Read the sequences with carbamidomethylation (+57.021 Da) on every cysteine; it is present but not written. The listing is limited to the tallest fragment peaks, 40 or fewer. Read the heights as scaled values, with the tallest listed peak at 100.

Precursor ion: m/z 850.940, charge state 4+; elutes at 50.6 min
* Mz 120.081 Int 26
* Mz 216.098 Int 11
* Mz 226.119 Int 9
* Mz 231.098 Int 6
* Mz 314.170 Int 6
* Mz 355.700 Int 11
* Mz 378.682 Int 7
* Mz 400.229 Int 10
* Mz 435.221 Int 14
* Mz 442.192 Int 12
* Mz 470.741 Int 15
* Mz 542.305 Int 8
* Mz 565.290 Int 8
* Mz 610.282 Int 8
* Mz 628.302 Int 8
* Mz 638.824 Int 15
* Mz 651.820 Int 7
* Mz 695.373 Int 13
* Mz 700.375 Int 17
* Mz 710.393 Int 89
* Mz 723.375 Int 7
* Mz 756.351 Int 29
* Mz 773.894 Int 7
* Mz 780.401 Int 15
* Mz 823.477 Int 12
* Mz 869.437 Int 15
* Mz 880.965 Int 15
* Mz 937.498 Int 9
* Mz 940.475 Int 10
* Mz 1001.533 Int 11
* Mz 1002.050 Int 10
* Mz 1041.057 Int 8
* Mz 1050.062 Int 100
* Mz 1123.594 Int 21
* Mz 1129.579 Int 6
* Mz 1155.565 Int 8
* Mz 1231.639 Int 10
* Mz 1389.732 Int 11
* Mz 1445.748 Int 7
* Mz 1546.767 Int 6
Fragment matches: y21^2 (1050.062), y7 (710.393), b7 (756.351), imm. F (120.081), y22^2 (1123.594), y21^3 (700.375), y17^2 (880.965), b8 (869.437), b4 (442.192), y8 (823.477), y20^2 (1001.533), int(SQ) (216.098), y7^2 (355.700), b9 (940.475), y3 (400.229), int(PQ) (226.119), y18^2 (937.498), y21-H2O^2 (1041.057), b6 (628.302), b6-H2O (610.282), b11 (1155.565), y5 (542.305), y15^2 (773.894), y14 (1445.748), y14^2 (723.375), y15 (1546.767)
Candidates, best first: {"PSQESVQLASQFPGAITLTHSGGHFIPAAAPQR": 0.99}
PTMs: none; Formula: C151H234N44O46; Calculated monoisotopic mass: 3399.7324 Da; Cleavages seen: 16 of 32; Source protein: Esterase OVCA2 (OVCA2, Q8WZ82); Position in protein: 183-215; Protein's organism: Homo sapiens; Order not shown by the fragments: P1-E4, S5-V6, S10-Q11, G14-A15, T17-L18, H20-F25, P27-A28, P31-R33

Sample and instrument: Species sampled: Homo sapiens. Fragmentation | HCD.